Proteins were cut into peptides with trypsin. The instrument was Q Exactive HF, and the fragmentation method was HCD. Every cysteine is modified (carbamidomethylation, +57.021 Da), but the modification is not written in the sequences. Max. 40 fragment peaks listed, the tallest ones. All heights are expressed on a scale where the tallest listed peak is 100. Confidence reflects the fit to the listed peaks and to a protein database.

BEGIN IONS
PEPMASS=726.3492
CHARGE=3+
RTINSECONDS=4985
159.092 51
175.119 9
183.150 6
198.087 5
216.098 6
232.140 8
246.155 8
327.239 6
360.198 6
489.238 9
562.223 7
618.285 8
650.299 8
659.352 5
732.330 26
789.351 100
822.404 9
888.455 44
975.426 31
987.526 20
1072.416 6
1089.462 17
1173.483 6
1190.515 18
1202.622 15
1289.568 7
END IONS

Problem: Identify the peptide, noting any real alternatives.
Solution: KVVGCSSAVVTNWGNEEQGR
Conf.: 99%
Competing matches: -

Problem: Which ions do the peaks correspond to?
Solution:
y7: 789.351
Imm-W: 159.092
b9: 888.455
y8: 975.426
y6: 732.330
b10: 987.526
y10: 1190.515
y9: 1089.462
b12: 1202.622
y1: 175.119
y4: 489.238
y5: 618.285
y2: 232.140
y11: 1289.568
y3: 360.198
y10-NH3: 1173.483
int(TN): 216.098
b3: 327.239
int(TN-H2O): 198.087

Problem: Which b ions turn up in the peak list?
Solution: b3, b9, b10 and b12.

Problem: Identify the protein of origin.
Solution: Small ribosomal subunit protein eS12 (rps-12, P49196), residues 110 to 129.

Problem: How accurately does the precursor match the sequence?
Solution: m/z calculated: 726.3516. Resulting error: -3.4 ppm.